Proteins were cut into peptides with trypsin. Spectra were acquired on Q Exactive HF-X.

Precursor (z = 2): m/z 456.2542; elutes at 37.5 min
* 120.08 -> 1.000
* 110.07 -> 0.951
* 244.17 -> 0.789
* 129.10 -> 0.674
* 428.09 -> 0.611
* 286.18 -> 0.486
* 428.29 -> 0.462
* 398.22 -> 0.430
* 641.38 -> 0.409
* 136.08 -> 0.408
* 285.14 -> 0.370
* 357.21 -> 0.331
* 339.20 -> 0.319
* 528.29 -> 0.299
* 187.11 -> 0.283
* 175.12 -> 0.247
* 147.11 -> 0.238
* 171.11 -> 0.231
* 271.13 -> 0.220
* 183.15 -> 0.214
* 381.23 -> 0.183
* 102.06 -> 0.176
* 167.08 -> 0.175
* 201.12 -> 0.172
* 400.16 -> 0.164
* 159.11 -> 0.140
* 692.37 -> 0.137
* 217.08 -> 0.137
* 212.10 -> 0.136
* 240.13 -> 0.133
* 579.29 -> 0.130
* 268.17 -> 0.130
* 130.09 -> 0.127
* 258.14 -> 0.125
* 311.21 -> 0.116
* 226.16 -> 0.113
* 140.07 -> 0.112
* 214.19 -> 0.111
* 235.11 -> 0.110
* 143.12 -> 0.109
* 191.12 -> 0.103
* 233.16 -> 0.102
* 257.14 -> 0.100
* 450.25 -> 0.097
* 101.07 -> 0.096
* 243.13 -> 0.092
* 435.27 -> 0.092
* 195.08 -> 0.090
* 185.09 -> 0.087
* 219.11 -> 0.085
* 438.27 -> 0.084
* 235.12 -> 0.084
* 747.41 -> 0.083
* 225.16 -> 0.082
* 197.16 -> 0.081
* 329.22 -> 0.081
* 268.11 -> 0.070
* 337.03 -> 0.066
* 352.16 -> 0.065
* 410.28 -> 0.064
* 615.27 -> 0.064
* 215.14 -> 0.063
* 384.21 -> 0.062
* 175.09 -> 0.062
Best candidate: [Formyl]-EILFHPK, probability 85%
Monoisotopic mass: 910.4913 Da
Bond coverage: 5 of 6
Assigned peaks: 102.06 imm E, 110.07 imm H, 120.08 imm F, 129.10 y(1)-H2O, 130.09 y(1)-NH3, 147.11 y(1), 226.16 y(2)-H2O, 243.13 a(2), 244.17 y(2), 271.13 b(2), 381.23 y(3), 384.21 b(3), 398.22 internal LFH, 528.29 y(4), 641.38 y(5)